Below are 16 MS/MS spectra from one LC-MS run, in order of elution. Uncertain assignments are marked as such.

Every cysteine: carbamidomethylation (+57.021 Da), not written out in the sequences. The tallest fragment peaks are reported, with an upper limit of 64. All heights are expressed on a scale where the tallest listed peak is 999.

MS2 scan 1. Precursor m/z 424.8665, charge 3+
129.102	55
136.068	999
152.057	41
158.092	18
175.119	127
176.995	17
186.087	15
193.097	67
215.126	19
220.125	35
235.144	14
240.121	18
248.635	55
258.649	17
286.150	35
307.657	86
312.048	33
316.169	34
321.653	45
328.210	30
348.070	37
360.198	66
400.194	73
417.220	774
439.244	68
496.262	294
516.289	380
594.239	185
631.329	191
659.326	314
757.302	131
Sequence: S[Phospho]IVPIS[Phospho]RGQR
How sure: strong
PTMs: phosphorylation on S1 and phosphorylation on S6; Explained intensity: 17%; Bonds covered: 3 of 9; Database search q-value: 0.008
Identified fragments: 659.326 (b6-H3PO4+); 757.302 (b6+); 175.119 (y1+); 360.198 (y3+); 286.150 (y2-NH3+); 158.092 (y1-NH3+); 258.649 (y4++)

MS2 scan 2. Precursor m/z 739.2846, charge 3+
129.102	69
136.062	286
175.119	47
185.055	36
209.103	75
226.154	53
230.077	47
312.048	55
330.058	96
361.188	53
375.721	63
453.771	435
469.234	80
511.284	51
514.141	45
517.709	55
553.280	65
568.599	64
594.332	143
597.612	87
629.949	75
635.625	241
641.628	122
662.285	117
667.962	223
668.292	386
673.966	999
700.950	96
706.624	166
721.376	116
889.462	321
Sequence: DNS[Phospho]NS[Phospho]DSEGEDRRPAGPPR
How sure: very weak
Next best: DNSNS[Phospho]DS[Phospho]EGEDRRPAGPPR [very weak]; DNS[Phospho]NSDS[Phospho]EGEDRRPAGPPR [very weak]
Localization is not certain.
Identified fragments for the first candidate: 453.771 (y8++); 706.624 (precursor-H3PO4+++); 594.332 (y6+); 375.721 (y7++); 511.284 (y9++); 175.119 (y1+); 230.077 (b2+)

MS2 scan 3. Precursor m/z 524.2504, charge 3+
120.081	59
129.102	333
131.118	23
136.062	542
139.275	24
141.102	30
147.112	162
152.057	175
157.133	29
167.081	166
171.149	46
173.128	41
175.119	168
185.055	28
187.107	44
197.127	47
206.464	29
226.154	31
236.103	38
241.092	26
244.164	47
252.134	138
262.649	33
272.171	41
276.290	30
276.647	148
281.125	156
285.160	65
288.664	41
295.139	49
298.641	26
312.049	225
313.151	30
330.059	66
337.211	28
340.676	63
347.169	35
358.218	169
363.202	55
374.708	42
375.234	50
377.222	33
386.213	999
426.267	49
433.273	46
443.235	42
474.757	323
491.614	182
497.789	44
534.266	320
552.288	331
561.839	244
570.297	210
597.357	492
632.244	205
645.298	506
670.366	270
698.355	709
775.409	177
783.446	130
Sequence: RSAAPSQLQGNS[Phospho]FK
How sure: moderate
Identified fragments: 386.213 (b4+); 698.355 (b7+); 129.102 (y1-H2O+); 552.288 (b6-H2O+); 534.266 (y5-H3PO4+); 570.297 (b6+); 632.244 (y5+); 775.409 (y7-H3PO4+); 358.218 (a4+); 147.112 (y1+); 276.647 (b6-H2O++); 340.676 (b7-H2O++); 120.081 (immonium F); 363.202 (y3-H3PO4+); 295.139 (internal-PSQ-H2O); 313.151 (internal-PSQ)

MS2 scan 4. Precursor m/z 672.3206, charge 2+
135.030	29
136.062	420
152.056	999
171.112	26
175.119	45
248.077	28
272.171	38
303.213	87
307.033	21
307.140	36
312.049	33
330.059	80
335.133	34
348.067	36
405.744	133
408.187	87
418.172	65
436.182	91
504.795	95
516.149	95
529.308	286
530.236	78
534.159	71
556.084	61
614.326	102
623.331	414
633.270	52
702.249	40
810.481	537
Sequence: [Gln->pyro-Glu]-QGS[Phospho]PTPALPEKR
How sure: strong
Next best: [Gln->pyro-Glu]-QGSPT[Phospho]PALPEKR [very weak]
Localization is not certain.
PTMs: cyclisation to pyroglutamate on the N-terminus and phosphorylation on S3; Explained intensity: 47%; Bonds covered: 6 of 11; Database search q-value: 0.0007
Identified fragments for the first candidate: 810.481 (y7+); 623.331 (precursor-H3PO4++); 529.308 (y4+); 405.744 (y7++); 516.149 (b5-H2O+); 504.795 (y9++); 436.182 (b5-H3PO4+); 303.213 (y2+); 534.159 (b5+); 175.119 (y1+); 702.249 (b7+); 335.133 (b4-H3PO4+)

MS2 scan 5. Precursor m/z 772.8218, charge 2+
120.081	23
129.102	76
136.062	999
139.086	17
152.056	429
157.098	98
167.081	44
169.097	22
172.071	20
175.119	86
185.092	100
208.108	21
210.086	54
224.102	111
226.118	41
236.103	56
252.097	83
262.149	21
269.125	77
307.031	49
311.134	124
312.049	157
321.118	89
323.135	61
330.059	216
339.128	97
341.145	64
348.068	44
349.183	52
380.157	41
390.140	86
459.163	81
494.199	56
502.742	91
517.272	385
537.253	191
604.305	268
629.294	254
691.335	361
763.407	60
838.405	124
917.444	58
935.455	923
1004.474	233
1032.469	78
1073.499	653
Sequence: NGPSSS[Phospho]PFSSPASSR
How sure: very strong
PTMs: phosphorylation on S6; Explained intensity: 40%; Bonds covered: 10 of 14
Identified fragments: 935.455 (y9+); 517.272 (y5+); 691.335 (y7+); 604.305 (y6+); 1004.474 (y10-H3PO4+); 838.405 (y8+); 339.128 (b4-NH3+); 502.742 (y10-H3PO4++); 175.119 (y1+); 252.097 (b3-NH3+); 269.125 (b3+); 917.444 (y9-H2O+); 349.183 (y3+); 120.081 (immonium F); 262.149 (y2+); 172.071 (b2+)

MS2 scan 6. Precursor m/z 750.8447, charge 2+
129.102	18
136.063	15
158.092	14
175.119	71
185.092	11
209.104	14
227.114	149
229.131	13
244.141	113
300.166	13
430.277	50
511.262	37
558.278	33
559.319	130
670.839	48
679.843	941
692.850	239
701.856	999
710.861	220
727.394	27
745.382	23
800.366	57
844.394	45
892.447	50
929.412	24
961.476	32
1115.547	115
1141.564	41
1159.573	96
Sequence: SRPTS[Phospho]FADELAAR
How sure: strong
Next best: SRPT[Phospho]SFADELAAR [very weak]
Localization is not certain.
PTMs: phosphorylation on S5; Explained intensity: 50%; Bonds covered: 6 of 12
Identified fragments for the first candidate: 701.856 (precursor-H3PO4++); 227.114 (b2-NH3+); 559.319 (y5+); 244.141 (b2+); 1159.573 (y11-H3PO4+); 175.119 (y1+); 892.447 (y8+); 430.277 (y4+); 844.394 (b8-H3PO4+); 511.262 (b5-H3PO4+); 961.476 (y9-H3PO4+); 745.382 (y7+); 158.092 (y1-NH3+); 229.131 (y2-NH3+); 300.166 (y3-NH3+)

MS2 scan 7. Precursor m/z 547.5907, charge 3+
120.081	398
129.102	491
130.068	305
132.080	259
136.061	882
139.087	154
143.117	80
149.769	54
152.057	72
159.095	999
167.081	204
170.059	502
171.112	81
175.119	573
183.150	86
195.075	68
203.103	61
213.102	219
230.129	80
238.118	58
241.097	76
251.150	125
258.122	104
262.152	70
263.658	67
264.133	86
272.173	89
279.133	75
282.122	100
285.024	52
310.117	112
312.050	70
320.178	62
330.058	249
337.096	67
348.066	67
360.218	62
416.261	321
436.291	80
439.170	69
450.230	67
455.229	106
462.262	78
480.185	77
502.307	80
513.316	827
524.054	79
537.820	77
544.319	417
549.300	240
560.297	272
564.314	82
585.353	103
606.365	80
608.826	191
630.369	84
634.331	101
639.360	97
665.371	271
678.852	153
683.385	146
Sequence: WAS[Phospho]PPLKTS[Phospho]PQLR
How sure: strong
Next best: WAS[Phospho]PPLKT[Phospho]SPQLR [very weak]
Localization is not certain.
PTMs: phosphorylation on S3 and phosphorylation on S9; Explained intensity: 26%; Bonds covered: 7 of 12
Identified fragments for the first candidate: 513.316 (y4+); 175.119 (y1+); 416.261 (y3+); 560.297 (y9++); 608.826 (y10++); 678.852 (y12-H3PO4++); 683.385 (y6-H3PO4+); 455.229 (y7++); 258.122 (b2+); 634.331 (b6-H3PO4+); 436.291 (internal-PPLK); 230.129 (a2+)

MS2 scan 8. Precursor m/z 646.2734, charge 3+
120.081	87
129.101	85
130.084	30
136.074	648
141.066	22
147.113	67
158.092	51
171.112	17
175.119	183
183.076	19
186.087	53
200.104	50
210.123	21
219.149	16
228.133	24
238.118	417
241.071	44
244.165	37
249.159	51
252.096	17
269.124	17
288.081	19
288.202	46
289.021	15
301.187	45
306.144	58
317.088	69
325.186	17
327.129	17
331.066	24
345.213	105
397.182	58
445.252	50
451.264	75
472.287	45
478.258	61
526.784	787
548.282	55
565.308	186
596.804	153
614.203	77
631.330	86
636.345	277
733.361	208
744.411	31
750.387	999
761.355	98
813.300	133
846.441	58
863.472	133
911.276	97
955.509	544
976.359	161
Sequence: AQS[Phospho]QEDGDYINANYIR
How sure: very strong
PTMs: phosphorylation on S3; Explained intensity: 53%; Bonds covered: 9 of 15; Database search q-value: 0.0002
Identified fragments: 750.387 (y6+); 136.074 (immonium Y); 636.345 (y5+); 733.361 (y6-NH3+); 565.308 (y4+); 175.119 (y1+); 976.359 (b9-H3PO4+); 813.300 (b8-H3PO4+); 863.472 (y7+); 911.276 (b8+); 451.264 (y3+); 846.441 (y7-NH3+); 397.182 (b4-H3PO4+); 548.282 (y4-NH3+); 186.087 (internal-NA); 158.092 (y1-NH3+); 200.104 (b2+); 288.202 (y2+); 228.133 (internal-IN); 288.081 (internal-DGD); 183.076 (b2-NH3+); 269.124 (b3-H3PO4+)

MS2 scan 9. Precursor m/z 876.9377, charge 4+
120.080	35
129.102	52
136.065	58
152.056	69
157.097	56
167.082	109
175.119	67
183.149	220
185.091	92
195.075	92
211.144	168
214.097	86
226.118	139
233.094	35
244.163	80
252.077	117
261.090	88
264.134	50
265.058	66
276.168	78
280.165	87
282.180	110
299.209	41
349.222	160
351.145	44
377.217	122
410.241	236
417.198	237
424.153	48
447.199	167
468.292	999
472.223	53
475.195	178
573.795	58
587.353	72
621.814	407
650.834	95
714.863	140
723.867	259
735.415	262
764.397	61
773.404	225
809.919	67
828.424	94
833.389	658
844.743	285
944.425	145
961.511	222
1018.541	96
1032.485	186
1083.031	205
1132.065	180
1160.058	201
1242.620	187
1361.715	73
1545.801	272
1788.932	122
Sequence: GSVPSPSPRPQALDATQVPS[Phospho]PLPLAQPST[Phospho]PPVR
How sure: weak
Next best: GSVPSPSPRPQALDATQVPS[Phospho]PLPLAQPS[Phospho]TPPVR [very weak]
Localization is not certain.
Identified fragments for the first candidate: 468.292 (y4+); 833.389 (y7+); 621.814 (y11++); 735.415 (y7-H3PO4+); 417.198 (y7++); 410.241 (internal-PQAL); 183.149 (internal-PL-CO); 1242.620 (y11+); 1032.485 (y9+); 1132.065 (b22++); 475.195 (internal-PS[Phospho]PL); 211.144 (internal-PL); 944.425 (y8-NH3+); 226.118 (b3-H2O+); 1788.932 (b18+); 282.180 (internal-PLA); 167.082 (internal-PS-H2O); 185.091 (internal-PS); 276.168 (y5-H3PO4++); 809.919 (y15-H3PO4++); 175.119 (y1+); 265.058 (internal-PS[Phospho]); 157.097 (internal-PS-CO); 472.223 (y8-H2O++)

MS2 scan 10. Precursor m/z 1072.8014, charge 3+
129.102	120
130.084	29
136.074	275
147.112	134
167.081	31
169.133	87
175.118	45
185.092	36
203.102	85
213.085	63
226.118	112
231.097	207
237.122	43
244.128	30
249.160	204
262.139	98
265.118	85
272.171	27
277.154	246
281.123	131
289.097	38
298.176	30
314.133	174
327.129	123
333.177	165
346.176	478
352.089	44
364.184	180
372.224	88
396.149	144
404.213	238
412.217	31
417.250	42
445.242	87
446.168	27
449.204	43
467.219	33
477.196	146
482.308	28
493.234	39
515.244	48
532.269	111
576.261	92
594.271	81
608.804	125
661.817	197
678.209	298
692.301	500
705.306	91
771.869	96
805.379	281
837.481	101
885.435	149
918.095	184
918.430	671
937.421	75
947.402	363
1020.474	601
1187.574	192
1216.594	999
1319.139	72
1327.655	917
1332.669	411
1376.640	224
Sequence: TETYVEANMGLNPSS[Phospho]PNDPVTNICQAADK
How sure: moderate
Next best: TETYVEANMGLNPS[Phospho]SPNDPVTNICQAADK [very weak]
Localization is not certain.
Identified fragments for the first candidate: 1216.594 (y11+); 1020.474 (y9+); 692.301 (y6+); 346.176 (internal-TYV-H2O); 947.402 (y17++); 678.209 (internal-PSS[Phospho]PND); 805.379 (y7+); 136.074 (immonium Y); 404.213 (y4+); 231.097 (b2+); 364.184 (internal-TYV); 314.133 (b3-H2O+); 333.177 (y3+); 477.196 (b4-H2O+); 147.112 (y1+); 608.804 (y11++); 327.129 (internal-PND); 129.102 (y1-H2O+); 532.269 (y5+); 262.139 (y2+); 771.869 (y14++); 576.261 (b5-H2O+); 705.306 (b6-H2O+); 203.102 (a2+); 265.118 (internal-TY); 594.271 (b5+); 213.085 (b2-H2O+); 515.244 (y5-NH3+); 352.089 (internal-PSS[Phospho]); 237.122 (internal-TY-CO); 289.097 (internal-CQ); 185.092 (internal-PS); 412.217 (internal-LNPS); 167.081 (internal-PS-H2O); 298.176 (internal-PVT); 244.128 (y2-H2O+); 130.084 (y1-NH3+); 446.168 (internal-EANM)

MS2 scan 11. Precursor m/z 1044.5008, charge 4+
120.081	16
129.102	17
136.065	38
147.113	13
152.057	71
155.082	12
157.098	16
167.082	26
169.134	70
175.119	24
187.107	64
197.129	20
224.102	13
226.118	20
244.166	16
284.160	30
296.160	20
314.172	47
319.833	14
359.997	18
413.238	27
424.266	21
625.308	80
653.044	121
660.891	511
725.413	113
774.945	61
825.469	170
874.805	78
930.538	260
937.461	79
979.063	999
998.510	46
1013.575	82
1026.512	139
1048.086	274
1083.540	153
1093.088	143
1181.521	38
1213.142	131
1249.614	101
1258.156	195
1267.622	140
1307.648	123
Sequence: RGPLS[Phospho]QNGSFGPSPVSGGECS[Phospho]PPLTVEPPVRPLSATLNR
How sure: weak
Next best: RGPLSQNGS[Phospho]FGPSPVSGGECS[Phospho]PPLTVEPPVRPLSATLNR [very weak]
Localization is not certain.
Identified fragments for the first candidate: 979.063 (y18++); 660.891 (y12++); 930.538 (y17++); 825.469 (y15++); 1083.540 (b11-H3PO4+); 1267.622 (b13-H3PO4+); 1026.512 (b10-H3PO4+); 1307.648 (y24++); 653.044 (y18+++); 725.413 (y13++); 1013.575 (y19-H3PO4++); 937.461 (y26+++); 169.134 (internal-PV-CO); 187.107 (internal-VS); 774.945 (y14++); 284.160 (internal-SPV); 175.119 (y1+); 424.266 (b4+); 197.129 (internal-PV); 120.081 (immonium F); 155.082 (internal-GP)

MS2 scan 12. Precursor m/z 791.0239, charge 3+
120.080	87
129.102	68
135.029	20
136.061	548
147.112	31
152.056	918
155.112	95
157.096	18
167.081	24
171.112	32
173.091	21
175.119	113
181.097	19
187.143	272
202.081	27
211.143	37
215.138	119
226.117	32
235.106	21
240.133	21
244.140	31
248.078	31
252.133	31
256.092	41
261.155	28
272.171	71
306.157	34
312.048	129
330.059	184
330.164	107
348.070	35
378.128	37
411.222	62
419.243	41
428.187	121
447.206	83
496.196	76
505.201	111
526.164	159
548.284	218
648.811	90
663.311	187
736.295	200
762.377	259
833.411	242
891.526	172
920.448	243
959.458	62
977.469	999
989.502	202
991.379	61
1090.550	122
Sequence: RSS[Phospho]DPLGDTASNLGSAVDELMR
How sure: moderate
Next best: RS[Phospho]SDPLGDTASNLGSAVDELMR [very weak]
Localization is not certain.
Identified fragments for the first candidate: 977.469 (y9+); 762.377 (y6+); 920.448 (y8+); 833.411 (y7+); 548.284 (y4+); 736.295 (b6+); 663.311 (y5+); 526.164 (b4+); 1090.550 (y10+); 428.187 (b4-H3PO4+); 175.119 (y1+); 505.201 (b9++); 648.811 (b13-H3PO4++); 496.196 (b9-H2O++); 959.458 (y9-H2O+); 991.379 (b9-H2O+); 419.243 (y3+); 211.143 (internal-PL); 306.157 (y2+); 171.112 (internal-LG); 244.140 (b2+); 202.081 (internal-SN); 173.091 (internal-TA)

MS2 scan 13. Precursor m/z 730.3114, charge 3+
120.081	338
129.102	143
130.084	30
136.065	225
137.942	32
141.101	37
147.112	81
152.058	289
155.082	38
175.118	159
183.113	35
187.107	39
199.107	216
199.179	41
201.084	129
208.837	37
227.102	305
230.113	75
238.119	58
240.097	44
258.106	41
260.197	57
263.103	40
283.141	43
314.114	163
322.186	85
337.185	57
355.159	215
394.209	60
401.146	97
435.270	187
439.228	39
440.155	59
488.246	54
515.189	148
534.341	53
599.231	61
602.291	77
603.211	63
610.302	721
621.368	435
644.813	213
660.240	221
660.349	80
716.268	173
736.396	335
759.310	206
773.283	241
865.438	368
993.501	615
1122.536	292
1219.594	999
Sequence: [Acetyl]-AMS[Phospho]SGGSGGGVPEQEDSVLFR
How sure: moderate
Next best: [Acetyl]-AMSS[Phospho]GGSGGGVPEQEDSVLFR [very weak]
Localization is not certain.
Identified fragments for the first candidate: 1219.594 (y10+); 610.302 (y10++); 993.501 (y8+); 621.368 (y5+); 865.438 (y7+); 120.081 (immonium F); 736.396 (y6+); 227.102 (internal-PE); 1122.536 (y9+); 773.283 (b10-H3PO4+); 199.107 (internal-PE-CO); 355.159 (internal-PEQ); 435.270 (y3+); 716.268 (b9-H3PO4+); 314.114 (b3-H3PO4+); 175.118 (y1+); 515.189 (b6-H3PO4+); 401.146 (b4-H3PO4+); 322.186 (y2+); 230.113 (internal-EQ-CO); 599.231 (internal-PEQED); 488.246 (y8-H2O++); 534.341 (y4+); 240.097 (internal-EQ-H2O); 258.106 (internal-EQ); 187.107 (internal-SV)

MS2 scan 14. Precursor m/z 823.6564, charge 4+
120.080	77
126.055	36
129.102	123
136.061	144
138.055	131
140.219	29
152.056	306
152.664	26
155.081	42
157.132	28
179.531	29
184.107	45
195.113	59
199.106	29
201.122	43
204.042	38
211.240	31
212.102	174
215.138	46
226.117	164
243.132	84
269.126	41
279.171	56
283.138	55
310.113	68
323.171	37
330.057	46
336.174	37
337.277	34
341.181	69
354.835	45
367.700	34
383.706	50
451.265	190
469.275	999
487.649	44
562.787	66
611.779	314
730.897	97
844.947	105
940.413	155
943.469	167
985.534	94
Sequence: KT[Phospho]PESFLGPNAALVDLDSLVSRPGPT[Phospho]PPGAK
How sure: very weak
Next best: KT[Phospho]PESFLGPNAALVDLDS[Phospho]LVSRPGPTPPGAK [very weak]; KT[Phospho]PESFLGPNAALVDLDSLVS[Phospho]RPGPTPPGAK [very weak]
Localization is not certain.
Identified fragments for the first candidate: 469.275 (y5+); 611.779 (b11++); 212.102 (internal-PN); 943.469 (y18++); 226.117 (internal-PGA); 940.413 (b8+); 129.102 (y1-H2O+); 844.947 (y17-H3PO4++); 730.897 (y15-H3PO4++); 120.080 (immonium F); 310.113 (b2+); 562.787 (b11-H3PO4++); 195.113 (internal-PP); 283.138 (internal-PNA); 184.107 (internal-PN-CO); 201.122 (y2-NH3+); 155.081 (internal-GP); 323.171 (internal-PPGA)

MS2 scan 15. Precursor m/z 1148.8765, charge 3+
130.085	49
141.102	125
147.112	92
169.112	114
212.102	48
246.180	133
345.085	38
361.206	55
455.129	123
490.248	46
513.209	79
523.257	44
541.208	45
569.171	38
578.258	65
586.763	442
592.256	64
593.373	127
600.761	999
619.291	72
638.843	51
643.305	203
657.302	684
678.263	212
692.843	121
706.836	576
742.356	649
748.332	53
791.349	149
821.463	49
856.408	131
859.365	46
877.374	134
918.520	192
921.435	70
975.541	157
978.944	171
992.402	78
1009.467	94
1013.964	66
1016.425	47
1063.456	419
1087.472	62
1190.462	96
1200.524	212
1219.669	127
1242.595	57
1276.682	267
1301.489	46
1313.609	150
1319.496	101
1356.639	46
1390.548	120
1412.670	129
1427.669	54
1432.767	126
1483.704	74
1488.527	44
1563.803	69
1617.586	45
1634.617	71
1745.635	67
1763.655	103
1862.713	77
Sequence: APPCSGSSITEIINPNY[Phospho]MGVGPFGPPMPLHVK
How sure: strong
PTMs: phosphorylation on Y17; Explained intensity: 20%; Bonds covered: 13 of 31; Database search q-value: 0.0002
Identified fragments: 1276.682 (y12+); 918.520 (y8+); 975.541 (y9+); 246.180 (y2+); 1219.669 (y11+); 593.373 (y5+); 1432.767 (y14+); 141.102 (a2+); 1009.467 (y18++); 147.112 (y1+); 513.209 (b5+); 1563.803 (y15+); 1087.472 (b11+); 1427.669 (b14+); 638.843 (y12++); 130.085 (y1-NH3+); 821.463 (y7+)

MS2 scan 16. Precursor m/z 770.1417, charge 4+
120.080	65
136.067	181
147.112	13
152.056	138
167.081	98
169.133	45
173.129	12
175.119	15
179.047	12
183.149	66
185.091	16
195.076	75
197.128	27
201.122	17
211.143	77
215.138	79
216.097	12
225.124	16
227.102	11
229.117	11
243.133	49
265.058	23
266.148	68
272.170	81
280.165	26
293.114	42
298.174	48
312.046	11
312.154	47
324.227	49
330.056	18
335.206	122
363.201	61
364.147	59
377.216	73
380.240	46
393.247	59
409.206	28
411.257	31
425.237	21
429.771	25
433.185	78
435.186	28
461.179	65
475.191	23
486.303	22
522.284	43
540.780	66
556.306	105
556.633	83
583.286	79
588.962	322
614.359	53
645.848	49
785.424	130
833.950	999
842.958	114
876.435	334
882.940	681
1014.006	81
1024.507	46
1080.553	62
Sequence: ELS[Phospho]PLISLPSPVPPLS[Phospho]PIHSNQQTLPR
How sure: moderate
Next best: ELSPLIS[Phospho]LPSPVPPLS[Phospho]PIHSNQQTLPR [very weak]; ELSPLISLPS[Phospho]PVPPLS[Phospho]PIHSNQQTLPR [very weak]
Localization is not certain.
Identified fragments for the first candidate: 833.950 (y15-H3PO4++); 882.940 (y15++); 588.962 (y15+++); 785.424 (y14-H3PO4++); 167.081 (internal-PS-H2O); 272.170 (y2+); 215.138 (a2+); 211.143 (internal-PL); 183.149 (internal-PL-CO); 540.780 (y9++); 1080.553 (y9+); 363.201 (y6-NH3++); 614.359 (y5+); 645.848 (y11++); 243.133 (b2+); 324.227 (internal-PLI); 298.174 (internal-SLP); 312.154 (b3-H3PO4+); 169.133 (internal-PV-CO); 411.257 (internal-PLIS); 409.206 (b4-H3PO4+); 197.128 (internal-PV); 280.165 (internal-SLP-H2O); 475.191 (internal-PPLS[Phospho]); 265.058 (internal-S[Phospho]P); 486.303 (y4+); 201.122 (internal-IS); 225.124 (b2-H2O+); 185.091 (internal-PS); 175.119 (y1+); 173.129 (internal-IS-CO)

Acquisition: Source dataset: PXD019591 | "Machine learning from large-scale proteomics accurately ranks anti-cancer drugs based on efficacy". The sample analysed here came from Homo sapiens. Sample details: material: cancer cell line. Proteins were digested with trypsin. Instrument: Q Exactive Plus.